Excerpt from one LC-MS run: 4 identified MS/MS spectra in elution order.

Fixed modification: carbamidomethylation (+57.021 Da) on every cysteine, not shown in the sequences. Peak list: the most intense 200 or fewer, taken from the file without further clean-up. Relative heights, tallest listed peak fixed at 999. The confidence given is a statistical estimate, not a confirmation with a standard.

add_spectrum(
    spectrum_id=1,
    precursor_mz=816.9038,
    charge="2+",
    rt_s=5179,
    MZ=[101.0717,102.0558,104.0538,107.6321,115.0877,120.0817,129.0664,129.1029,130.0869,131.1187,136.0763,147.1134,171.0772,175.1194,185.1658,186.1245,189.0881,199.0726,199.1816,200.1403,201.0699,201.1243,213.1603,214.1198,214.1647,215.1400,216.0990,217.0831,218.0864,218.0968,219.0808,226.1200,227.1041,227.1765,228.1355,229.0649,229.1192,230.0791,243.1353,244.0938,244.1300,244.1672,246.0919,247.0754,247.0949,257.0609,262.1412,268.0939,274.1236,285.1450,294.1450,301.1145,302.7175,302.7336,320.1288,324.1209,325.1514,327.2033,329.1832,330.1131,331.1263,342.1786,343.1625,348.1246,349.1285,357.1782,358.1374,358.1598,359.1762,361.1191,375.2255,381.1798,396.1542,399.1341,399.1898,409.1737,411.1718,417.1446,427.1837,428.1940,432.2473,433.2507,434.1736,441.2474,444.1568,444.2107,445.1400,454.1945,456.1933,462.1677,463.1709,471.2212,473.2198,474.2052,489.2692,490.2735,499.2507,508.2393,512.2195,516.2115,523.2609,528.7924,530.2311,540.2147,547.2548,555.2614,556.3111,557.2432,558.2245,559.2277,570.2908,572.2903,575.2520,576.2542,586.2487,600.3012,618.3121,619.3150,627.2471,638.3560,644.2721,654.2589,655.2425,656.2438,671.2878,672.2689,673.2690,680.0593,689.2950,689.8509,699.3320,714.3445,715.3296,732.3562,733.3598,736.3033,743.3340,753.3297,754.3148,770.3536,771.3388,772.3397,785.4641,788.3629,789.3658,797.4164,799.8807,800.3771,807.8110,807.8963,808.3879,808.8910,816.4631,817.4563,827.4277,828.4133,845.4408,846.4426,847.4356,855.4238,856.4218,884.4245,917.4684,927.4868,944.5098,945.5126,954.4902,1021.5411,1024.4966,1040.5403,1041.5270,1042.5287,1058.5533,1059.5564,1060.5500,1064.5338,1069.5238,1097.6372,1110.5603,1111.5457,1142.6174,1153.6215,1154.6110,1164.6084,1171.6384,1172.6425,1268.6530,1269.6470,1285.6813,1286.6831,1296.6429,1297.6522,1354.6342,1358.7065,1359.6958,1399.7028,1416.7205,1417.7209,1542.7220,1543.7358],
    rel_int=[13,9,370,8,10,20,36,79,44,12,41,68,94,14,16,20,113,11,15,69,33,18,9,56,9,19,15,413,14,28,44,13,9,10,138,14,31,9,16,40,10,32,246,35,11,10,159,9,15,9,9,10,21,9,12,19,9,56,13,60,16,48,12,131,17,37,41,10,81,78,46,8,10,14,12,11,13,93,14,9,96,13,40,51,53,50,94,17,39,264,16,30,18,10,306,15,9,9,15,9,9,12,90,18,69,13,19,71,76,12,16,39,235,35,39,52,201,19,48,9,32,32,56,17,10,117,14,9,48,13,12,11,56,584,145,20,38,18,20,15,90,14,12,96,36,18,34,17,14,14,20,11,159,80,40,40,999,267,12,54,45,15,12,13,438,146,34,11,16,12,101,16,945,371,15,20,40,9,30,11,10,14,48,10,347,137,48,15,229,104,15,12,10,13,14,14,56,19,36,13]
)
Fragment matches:
- 102.06: imm(E)
- 104.05: imm(M)
- 129.10: y_1-H2O
- 130.09: y_1-NH3
- 147.11: y_1
- 185.17: int. VI-CO
- 186.12: int. NV-CO
- 189.09: a_2
- 199.07: b_2-H2O
- 200.14: int. NL-CO
- 201.12: int. ID-CO
- 213.16: int. VI
- 214.12: int. NV
- 216.10: int. NE-CO
- 217.08: b_2
- 218.09: b_2 isotope
- 218.10: int. MN-CO
- 219.08: int. DM-CO
- 228.14: int. NL
- 229.12: int. ID
- 244.09: int. NE
- 244.13: y_2-H2O
- 246.09: int. MN
- 247.08: int. DM
- 247.09: int. MN isotope
- 262.14: y_2
- 301.11: int. NEG
- 320.13: a_3
- 327.20: int. LNV
- 330.11: b_3-H2O
- 342.18: int. NLN
- 343.16: int. GGID
- 348.12: b_3
- 349.13: b_3 isotope
- 357.18: int. INE
- 358.14: int. NEGG
- 359.18: int. MNL
- 361.12: int. DMN
- 375.23: y_3
- 432.25: y_4
- 433.25: y_4 isotope
- 434.17: a_4
- 441.25: int. NLNV
- 444.16: b_4-H2O
- 445.14: b_4-NH3
- 462.17: b_4
- 463.17: b_4 isotope
- 473.22: int. MNLN
- 474.21: int. DMNL
- 489.27: y_5
- 490.27: y_5 isotope
- 547.25: a_5
- 557.24: b_5-H2O
- 558.22: b_5-NH3
- 559.23: b_5-NH3 isotope
- 575.25: b_5
- 576.25: b_5 isotope
- 600.30: y_6-H2O
- 618.31: y_6
- 619.32: y_6 isotope
- 671.29: b_6-H2O
- 672.27: b_6-NH3
- 673.27: b_6-NH3 isotope
- 689.30: b_6
- 714.34: y_7-H2O
- 715.33: y_7-NH3
- 732.36: y_7
- 733.36: y_7 isotope
- 770.35: b_7-H2O
- 771.34: b_7-NH3
- 772.34: b_7-NH3 isotope
- 788.36: b_7
- 789.37: b_7 isotope
- 807.90: parent-H2O++
- 808.39: parent-NH3++
- 808.89: parent-NH3++ isotope
- 827.43: y_8-H2O
- 828.41: y_8-NH3
- 845.44: y_8
- 846.44: y_8 isotope
- 884.42: b_8-NH3
- 927.49: y_9-NH3
- 944.51: y_9
- 945.51: y_9 isotope
- 1040.54: y_10-H2O
- 1041.53: y_10-NH3
- 1042.53: y_10-NH3 isotope
- 1058.55: y_10
- 1059.56: y_10 isotope
- 1153.62: y_11-H2O
- 1154.61: y_11-NH3
- 1171.64: y_11
- 1172.64: y_11 isotope
- 1268.65: y_12-NH3
- 1269.65: y_12-NH3 isotope
- 1285.68: y_12
- 1286.68: y_12 isotope
- 1354.63: b_13-NH3
- 1399.70: y_13-NH3
- 1416.72: y_13
- 1417.72: y_13 isotope
Top hit: TDMNLNVINEGGIDK
Posterior probability: 99%

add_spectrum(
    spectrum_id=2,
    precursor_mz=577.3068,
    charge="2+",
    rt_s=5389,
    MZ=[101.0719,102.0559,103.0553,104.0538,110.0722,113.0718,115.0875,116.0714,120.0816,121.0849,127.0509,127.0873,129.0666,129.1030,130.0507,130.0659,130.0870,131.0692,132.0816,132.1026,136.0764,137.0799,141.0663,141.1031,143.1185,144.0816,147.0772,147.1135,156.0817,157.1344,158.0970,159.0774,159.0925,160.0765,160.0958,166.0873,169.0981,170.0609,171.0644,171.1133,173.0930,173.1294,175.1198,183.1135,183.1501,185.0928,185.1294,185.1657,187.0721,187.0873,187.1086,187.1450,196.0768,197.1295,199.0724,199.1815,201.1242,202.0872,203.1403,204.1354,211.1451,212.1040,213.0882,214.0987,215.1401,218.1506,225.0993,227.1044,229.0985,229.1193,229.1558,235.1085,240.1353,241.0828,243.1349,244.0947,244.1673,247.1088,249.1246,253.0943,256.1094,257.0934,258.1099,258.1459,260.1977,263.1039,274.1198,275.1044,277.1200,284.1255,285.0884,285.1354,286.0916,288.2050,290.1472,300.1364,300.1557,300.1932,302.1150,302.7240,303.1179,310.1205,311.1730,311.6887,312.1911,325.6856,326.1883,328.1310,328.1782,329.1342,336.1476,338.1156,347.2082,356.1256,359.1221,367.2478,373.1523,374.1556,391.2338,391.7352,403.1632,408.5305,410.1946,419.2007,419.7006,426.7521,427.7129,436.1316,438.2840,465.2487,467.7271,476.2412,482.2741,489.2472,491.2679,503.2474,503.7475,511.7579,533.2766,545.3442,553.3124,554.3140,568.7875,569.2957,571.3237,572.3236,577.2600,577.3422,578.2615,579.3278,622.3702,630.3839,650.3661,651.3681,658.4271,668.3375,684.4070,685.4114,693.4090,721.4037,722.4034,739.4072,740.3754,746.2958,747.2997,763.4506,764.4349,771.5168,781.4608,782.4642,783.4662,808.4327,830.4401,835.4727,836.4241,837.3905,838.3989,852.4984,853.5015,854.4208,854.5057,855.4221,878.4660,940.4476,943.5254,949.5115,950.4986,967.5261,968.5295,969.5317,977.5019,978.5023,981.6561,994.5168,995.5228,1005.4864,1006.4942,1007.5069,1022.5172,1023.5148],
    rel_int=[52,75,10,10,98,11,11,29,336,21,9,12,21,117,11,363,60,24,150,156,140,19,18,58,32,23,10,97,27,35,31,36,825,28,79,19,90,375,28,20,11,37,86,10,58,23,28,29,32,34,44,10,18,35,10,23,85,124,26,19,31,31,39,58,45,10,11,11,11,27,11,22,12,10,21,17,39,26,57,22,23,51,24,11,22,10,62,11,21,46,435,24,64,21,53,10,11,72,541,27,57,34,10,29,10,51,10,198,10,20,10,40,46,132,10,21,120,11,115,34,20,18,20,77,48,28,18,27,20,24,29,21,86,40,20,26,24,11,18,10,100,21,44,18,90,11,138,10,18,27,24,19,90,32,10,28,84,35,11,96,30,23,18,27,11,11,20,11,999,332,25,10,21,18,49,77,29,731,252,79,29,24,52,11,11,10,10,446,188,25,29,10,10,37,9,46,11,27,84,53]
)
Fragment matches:
- 132.10: y_1
- 141.10: int. AP-CO
- 159.08: int. DA-CO
- 159.09: imm(W)
- 160.10: imm(W) isotope
- 169.10: int. AP
- 183.15: int. PL-CO
- 185.09: int. DP-CO
- 185.13: y_2-H2O
- 187.07: int. DA
- 203.14: y_2
- 211.15: int. PL
- 213.09: int. DP
- 274.12: a_2
- 284.13: int. DAP
- 300.19: y_3
- 302.12: b_2
- 303.12: b_2 isotope
- 367.25: int. PLR
- 373.15: b_3
- 374.16: b_3 isotope
- 391.23: y_7++
- 391.74: y_7++ isotope
- 419.20: b_7-NH3++
- 419.70: b_7-NH3++ isotope
- 426.75: y_8++
- 427.71: b_7++
- 438.28: int. APLR
- 467.73: b_8-NH3++
- 476.24: b_8++
- 482.27: int. PLRD
- 503.25: b_9-NH3++
- 503.75: b_9-NH3++ isotope
- 511.76: b_9++
- 553.31: y_5-H2O
- 554.31: y_5-H2O isotope
- 568.79: parent-NH3++
- 571.32: y_5
- 572.32: y_5 isotope
- 579.33: int. PLRDP
- 650.37: int. PLRDPA
- 651.37: int. PLRDPA isotope
- 684.41: y_6
- 685.41: y_6 isotope
- 763.45: y_7-H2O
- 764.43: y_7-NH3
- 781.46: y_7
- 782.46: y_7 isotope
- 783.47: y_7 2nd isotope
- 835.47: y_8-NH3
- 837.39: b_7-NH3
- 838.40: b_7-NH3 isotope
- 852.50: y_8
- 853.50: y_8 isotope
- 854.42: b_7
- 854.51: y_8 2nd isotope
- 855.42: b_7 isotope
- 949.51: y_9-H2O
- 950.50: y_9-NH3
- 967.53: y_9
- 968.53: y_9 isotope
- 969.53: y_9 2nd isotope
- 994.52: a_9
- 995.52: a_9 isotope
- 1005.49: b_9-NH3
- 1006.49: b_9-NH3 isotope
- 1022.52: b_9
- 1023.51: b_9 isotope
Top hit: WDAPLRDPAL
Posterior probability: 99%

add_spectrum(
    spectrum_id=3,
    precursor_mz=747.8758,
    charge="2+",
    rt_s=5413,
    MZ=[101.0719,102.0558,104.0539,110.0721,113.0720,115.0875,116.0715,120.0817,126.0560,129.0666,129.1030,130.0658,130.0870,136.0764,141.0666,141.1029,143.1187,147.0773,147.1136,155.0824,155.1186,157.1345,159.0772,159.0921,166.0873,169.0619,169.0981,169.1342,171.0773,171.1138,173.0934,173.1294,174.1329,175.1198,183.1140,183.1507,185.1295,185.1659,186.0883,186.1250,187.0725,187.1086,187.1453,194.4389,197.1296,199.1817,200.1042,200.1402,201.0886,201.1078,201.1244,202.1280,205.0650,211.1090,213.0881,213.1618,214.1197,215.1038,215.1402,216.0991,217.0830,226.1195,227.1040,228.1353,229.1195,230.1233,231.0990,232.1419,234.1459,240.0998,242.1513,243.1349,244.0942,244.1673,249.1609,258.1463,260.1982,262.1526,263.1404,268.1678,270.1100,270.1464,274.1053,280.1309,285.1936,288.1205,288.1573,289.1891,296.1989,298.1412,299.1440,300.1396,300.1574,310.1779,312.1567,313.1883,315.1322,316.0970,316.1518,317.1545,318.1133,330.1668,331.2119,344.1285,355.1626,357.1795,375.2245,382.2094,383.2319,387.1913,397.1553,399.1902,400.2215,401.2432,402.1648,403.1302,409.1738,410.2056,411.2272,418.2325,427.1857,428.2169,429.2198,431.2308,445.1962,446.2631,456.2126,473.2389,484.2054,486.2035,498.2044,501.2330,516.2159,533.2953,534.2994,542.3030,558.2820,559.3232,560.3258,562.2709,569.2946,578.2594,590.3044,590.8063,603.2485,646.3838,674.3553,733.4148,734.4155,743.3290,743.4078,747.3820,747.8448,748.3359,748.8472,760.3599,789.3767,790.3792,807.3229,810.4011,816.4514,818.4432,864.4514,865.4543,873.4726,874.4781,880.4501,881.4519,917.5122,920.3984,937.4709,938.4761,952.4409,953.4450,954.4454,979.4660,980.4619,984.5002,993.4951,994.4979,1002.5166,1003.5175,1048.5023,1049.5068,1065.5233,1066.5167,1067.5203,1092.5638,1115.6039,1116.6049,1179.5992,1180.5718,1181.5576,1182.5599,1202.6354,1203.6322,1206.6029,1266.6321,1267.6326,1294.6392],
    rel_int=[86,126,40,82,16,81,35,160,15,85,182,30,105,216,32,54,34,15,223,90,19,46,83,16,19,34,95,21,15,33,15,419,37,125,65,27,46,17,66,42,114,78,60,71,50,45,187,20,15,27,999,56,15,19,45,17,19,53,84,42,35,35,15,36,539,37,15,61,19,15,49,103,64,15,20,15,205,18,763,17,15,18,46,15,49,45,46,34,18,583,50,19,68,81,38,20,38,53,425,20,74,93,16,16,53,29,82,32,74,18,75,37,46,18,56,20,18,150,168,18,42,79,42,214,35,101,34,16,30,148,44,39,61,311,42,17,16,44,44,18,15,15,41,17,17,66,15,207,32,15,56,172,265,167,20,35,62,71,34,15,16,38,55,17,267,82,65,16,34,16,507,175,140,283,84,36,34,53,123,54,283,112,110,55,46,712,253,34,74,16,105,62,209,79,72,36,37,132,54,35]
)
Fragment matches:
- 102.06: imm(E)
- 104.05: imm(M)
- 129.10: y_1-H2O
- 130.09: y_1-NH3
- 141.07: int. SA-H2O
- 147.11: y_1
- 159.08: int. SA
- 169.06: int. EG-H2O
- 187.07: int. EG
- 201.12: a_2
- 202.13: a_2 isotope
- 205.07: int. GM(+15.99)
- 211.11: b_2-H2O
- 215.14: int. IE-CO
- 229.12: b_2
- 230.12: b_2 isotope
- 243.13: int. IE
- 260.20: y_2
- 274.11: int. SAD
- 288.16: a_3
- 298.14: b_3-H2O
- 299.14: b_3-H2O isotope
- 300.16: int. IEG
- 312.16: int. SIE-H2O
- 316.15: b_3
- 317.15: b_3 isotope
- 330.17: int. SIE
- 375.22: y_3
- 387.19: int. SIEG
- 411.23: b_4-H2O
- 446.26: y_4
- 533.30: y_5
- 534.30: y_5 isotope
- 558.28: b_5
- 590.30: y_11++
- 590.81: y_11++ isotope
- 646.38: y_6
- 733.41: y_7
- 734.42: y_7 isotope
- 816.45: y_8-CH4SO
- 873.47: y_9-CH4SO
- 874.48: y_9-CH4SO isotope
- 880.45: y_8
- 881.45: y_8 isotope
- 937.47: y_9
- 938.48: y_9 isotope
- 1002.52: y_10-CH4SO
- 1003.52: y_10-CH4SO isotope
- 1048.50: y_10-H2O
- 1049.51: y_10-H2O isotope
- 1066.52: y_10
- 1067.52: y_10 isotope
- 1115.60: y_11-CH4SO
- 1116.60: y_11-CH4SO isotope
- 1179.60: y_11
- 1202.64: y_12-CH4SO
- 1203.63: y_12-CH4SO isotope
- 1266.63: y_12
- 1267.63: y_12 isotope
Top hit: DLSIEGM(+15.99)SISADLK
Posterior probability: 99%

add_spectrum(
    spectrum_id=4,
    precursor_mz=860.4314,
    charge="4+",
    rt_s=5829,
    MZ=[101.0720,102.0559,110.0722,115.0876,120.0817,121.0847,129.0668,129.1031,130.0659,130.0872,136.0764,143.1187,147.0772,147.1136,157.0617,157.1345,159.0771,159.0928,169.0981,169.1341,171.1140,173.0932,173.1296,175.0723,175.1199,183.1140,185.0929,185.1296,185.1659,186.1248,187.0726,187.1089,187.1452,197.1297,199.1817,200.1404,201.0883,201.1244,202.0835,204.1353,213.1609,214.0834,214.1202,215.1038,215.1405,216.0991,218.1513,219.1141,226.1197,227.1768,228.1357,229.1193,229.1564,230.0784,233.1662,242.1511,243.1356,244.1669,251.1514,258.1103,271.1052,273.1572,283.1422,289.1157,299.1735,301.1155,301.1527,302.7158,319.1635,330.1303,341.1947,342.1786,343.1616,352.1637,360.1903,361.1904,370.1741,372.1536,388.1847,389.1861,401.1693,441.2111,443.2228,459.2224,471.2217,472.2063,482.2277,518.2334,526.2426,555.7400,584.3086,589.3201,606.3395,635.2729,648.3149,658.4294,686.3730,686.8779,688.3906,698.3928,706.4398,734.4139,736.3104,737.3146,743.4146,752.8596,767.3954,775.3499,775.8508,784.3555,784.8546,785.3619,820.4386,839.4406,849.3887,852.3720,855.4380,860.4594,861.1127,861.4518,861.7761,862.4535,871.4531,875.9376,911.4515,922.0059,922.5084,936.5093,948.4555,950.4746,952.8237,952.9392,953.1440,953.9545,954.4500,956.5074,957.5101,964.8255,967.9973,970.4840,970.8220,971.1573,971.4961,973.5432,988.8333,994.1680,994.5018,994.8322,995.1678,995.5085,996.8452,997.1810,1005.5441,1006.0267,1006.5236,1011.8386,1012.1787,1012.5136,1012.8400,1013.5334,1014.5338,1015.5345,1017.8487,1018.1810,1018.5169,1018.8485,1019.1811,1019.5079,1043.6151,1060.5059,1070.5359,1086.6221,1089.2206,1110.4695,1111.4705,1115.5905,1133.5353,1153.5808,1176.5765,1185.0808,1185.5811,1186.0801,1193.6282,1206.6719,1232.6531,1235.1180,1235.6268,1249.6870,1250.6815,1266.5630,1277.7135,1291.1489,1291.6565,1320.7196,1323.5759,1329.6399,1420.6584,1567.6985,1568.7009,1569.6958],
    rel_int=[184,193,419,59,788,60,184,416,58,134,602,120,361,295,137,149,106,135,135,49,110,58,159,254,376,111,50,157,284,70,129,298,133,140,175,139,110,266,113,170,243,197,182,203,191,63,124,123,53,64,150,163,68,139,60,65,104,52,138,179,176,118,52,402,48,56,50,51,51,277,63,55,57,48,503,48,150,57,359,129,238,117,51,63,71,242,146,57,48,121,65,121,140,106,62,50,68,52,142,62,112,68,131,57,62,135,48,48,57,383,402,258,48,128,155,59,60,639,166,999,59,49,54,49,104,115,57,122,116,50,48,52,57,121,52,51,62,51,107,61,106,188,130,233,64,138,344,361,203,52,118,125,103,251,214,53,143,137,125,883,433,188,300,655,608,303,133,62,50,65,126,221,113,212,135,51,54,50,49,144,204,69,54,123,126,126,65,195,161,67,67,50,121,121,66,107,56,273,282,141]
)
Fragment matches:
- 110.07: imm(H)
- 120.08: imm(F)
- 121.08: imm(F) isotope
- 129.10: y_1-H2O
- 130.09: y_1-NH3
- 136.08: imm(Y)
- 147.08: a_2
- 147.11: y_1
- 157.06: b_2-H2O
- 175.07: b_2
- 186.12: y_2-H2O
- 187.11: y_2-NH3
- 202.08: int. SGG
- 204.14: y_2
- 214.08: b_3-H2O
- 214.12: int. GGV
- 228.14: int. GVA
- 242.15: int. VAA
- 271.11: b_4-H2O
- 289.12: b_4
- 299.17: int. GVAA
- 301.12: int. AND
- 301.15: int. SGGV
- 341.19: y_3
- 360.19: a_5
- 361.19: int. FGGV
- 370.17: b_5-H2O
- 372.15: int. AAND
- 388.18: b_5
- 389.19: b_5 isotope
- 441.21: b_6-H2O
- 459.22: b_6
- 555.74: y_11++
- 648.31: y_6
- 775.35: y_16-H2O++
- 775.85: y_16-H2O++ isotope
- 784.36: y_16++
- 784.85: y_16++ isotope
- 785.36: y_16++ 2nd isotope
- 852.37: y_8
- 871.45: b_18-NH3++
- 936.51: b_19++
- 952.94: y_19++
- 970.48: y_28+++
- 970.82: y_28+++ isotope
- 971.16: y_28+++ 2nd isotope
- 971.50: y_28+++ 3rd isotope
- 994.17: y_29+++
- 994.50: y_29+++ isotope
- 994.83: y_29+++ 2nd isotope
- 995.17: y_29+++ 3rd isotope
- 1017.85: y_30+++
- 1018.18: y_30+++ isotope
- 1018.52: y_30+++ 2nd isotope
- 1018.85: y_30+++ 3rd isotope
- 1110.47: y_11
- 1111.47: y_11 isotope
- 1115.59: b_23++
- 1176.58: y_23-NH3++
- 1185.08: y_23++
- 1185.58: y_23++ isotope
- 1186.08: y_23++ 2nd isotope
- 1193.63: b_25++
- 1266.56: y_13
- 1291.15: y_25++
- 1291.66: y_25++ isotope
- 1323.58: y_14
- 1567.70: y_16
- 1568.70: y_16 isotope
- 1569.70: y_16 2nd isotope
Top hit: SSGGVAANDVIVHITLHSLPFGGVGNSGM(+15.99)GSYHGK
Posterior probability: 90%

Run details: Sample organism: Homo sapiens. Recorded for this sample: material: saliva; clinical group: healthy; fraction: 3. Fragmentation was carried out by HCD.